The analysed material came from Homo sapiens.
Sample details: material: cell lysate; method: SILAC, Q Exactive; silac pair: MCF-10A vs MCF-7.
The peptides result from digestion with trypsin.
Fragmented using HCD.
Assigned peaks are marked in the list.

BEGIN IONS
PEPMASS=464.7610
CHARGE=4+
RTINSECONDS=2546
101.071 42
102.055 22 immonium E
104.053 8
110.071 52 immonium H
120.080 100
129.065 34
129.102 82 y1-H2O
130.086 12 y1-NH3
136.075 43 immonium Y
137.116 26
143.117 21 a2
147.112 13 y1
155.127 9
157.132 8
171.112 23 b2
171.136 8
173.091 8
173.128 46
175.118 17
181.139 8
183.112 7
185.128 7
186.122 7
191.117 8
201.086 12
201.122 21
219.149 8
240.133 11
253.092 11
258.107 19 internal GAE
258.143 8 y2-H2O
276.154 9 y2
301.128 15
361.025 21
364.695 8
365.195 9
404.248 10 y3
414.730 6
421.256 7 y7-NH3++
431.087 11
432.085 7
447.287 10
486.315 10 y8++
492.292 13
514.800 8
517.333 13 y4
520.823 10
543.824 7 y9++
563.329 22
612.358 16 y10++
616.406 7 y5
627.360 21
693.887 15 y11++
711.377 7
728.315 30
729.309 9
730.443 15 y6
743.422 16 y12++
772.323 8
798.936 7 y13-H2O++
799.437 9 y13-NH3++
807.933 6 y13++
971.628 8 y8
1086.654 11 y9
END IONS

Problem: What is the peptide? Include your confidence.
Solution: IGAEVYHN[Deamidated]LKNVIKEK
Confidence: very high, 99%
Alternative assignments: none

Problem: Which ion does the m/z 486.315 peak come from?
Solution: The peak at m/z 486.315 belongs to y8++, i.e. the last 8 residues (LKNVIKEK), charge 2+.

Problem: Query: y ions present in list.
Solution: y1, y2, y3, y4, y5, y6, y8, y9, y10, y11, y12 and y13.